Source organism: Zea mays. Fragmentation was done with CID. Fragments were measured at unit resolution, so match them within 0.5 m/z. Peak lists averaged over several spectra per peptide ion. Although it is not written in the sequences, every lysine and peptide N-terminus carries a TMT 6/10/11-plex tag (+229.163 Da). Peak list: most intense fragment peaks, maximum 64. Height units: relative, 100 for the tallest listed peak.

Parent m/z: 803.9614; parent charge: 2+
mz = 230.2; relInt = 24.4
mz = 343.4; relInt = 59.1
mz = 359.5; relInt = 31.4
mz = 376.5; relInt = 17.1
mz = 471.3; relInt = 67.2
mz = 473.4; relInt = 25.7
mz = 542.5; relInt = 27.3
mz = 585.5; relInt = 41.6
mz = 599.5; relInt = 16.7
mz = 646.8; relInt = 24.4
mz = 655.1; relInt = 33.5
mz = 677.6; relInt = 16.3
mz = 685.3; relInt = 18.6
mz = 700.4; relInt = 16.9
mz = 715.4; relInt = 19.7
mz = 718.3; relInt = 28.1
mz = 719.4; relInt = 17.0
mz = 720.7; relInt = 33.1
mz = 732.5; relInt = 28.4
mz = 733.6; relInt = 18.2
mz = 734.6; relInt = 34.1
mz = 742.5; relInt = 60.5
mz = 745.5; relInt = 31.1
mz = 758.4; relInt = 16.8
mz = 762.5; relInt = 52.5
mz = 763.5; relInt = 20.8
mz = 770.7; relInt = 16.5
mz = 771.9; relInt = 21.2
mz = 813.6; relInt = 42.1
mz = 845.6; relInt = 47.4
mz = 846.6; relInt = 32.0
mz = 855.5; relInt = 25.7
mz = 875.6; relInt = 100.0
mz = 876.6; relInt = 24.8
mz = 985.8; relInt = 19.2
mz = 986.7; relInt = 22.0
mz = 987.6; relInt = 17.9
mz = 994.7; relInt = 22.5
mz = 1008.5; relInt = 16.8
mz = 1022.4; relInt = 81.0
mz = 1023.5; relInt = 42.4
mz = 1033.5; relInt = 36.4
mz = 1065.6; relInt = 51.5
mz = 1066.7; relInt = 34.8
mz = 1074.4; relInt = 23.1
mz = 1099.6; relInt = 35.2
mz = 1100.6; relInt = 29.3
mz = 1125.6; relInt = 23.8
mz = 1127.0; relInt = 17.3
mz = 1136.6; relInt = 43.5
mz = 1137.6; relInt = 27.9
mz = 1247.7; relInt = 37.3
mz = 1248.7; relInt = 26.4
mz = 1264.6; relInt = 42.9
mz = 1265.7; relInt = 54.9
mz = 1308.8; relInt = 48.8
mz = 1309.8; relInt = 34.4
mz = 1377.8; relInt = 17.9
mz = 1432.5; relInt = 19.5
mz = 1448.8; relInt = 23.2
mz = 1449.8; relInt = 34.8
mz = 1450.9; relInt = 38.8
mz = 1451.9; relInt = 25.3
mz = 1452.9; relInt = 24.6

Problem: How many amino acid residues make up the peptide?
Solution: Residue count: 12.

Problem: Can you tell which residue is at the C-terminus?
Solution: R, arginine.

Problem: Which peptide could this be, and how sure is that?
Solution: LQAGYLFPEIAR - very high

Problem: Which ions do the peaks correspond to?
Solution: 359.5 y3, 585.5 y5, 732.5 y6, 845.6 y7, 1008.5 y8, 1065.6 y9, 1136.6 y10, 1264.6 y11, 343.4 b1, 471.3 b2, 542.5 b3, 599.5 b4, 762.5 b5, 875.6 b6, 1022.4 b7, 715.4 y6-NH3, 745.5 b5-NH3, 763.5 b5 M+1, 846.6 y7 M+1, 876.6 b6 M+1, 1023.5 b7 M+1, 1066.7 y9 M+1, 1137.6 y10 M+1

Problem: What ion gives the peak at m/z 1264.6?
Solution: The ion y11 gives the peak at m/z 1264.6; it corresponds to the last 11 residues (QAGYLFPEIAR), charge 1+.

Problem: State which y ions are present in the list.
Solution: y3, y5, y6, y7, y8, y9, y10 and y11.